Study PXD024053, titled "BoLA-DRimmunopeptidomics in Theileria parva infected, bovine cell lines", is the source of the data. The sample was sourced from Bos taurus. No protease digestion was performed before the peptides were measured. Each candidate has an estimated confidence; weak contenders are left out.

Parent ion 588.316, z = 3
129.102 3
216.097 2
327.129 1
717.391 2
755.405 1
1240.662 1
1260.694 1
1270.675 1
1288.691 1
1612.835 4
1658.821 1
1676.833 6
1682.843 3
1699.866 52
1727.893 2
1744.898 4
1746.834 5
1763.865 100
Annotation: 717.39 = b7; 1288.69 = b12; 216.10 = y2-H2O; 1270.68 = b12-H2O; 1260.69 = a12
Top candidate: KGDVAFVKDQTVIQNT
Conf.: low, 60%
Could also be: none